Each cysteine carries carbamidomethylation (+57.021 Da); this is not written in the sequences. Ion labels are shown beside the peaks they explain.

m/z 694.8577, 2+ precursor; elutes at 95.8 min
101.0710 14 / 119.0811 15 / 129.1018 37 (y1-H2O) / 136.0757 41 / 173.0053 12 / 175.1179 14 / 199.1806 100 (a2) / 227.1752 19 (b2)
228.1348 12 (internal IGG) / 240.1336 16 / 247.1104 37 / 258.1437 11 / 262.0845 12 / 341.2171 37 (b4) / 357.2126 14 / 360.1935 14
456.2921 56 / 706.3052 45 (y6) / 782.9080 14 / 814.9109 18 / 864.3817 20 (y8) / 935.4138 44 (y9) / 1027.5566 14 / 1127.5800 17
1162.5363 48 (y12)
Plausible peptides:
- IIGGIAGTPMEDSK (strong, 90%)
Calculated mass: 1387.7017 Da | Error: -0.6 ppm | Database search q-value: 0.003 | Measured neutral mass: 1387.701 Da

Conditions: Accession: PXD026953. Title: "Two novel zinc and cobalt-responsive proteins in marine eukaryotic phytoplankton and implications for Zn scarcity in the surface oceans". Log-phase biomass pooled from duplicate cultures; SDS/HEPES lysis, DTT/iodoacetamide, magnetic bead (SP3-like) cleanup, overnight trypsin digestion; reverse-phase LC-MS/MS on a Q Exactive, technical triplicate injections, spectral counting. Sample details: organism: Thalassiosira pseudonana; strain: CCMP1335; material: whole cells; treatment: zinc added (no cobalt); time: log phase; medium: EDTA-buffered trace metal seawater medium. The sample was digested using trypsin. The instrument used was Q Exactive.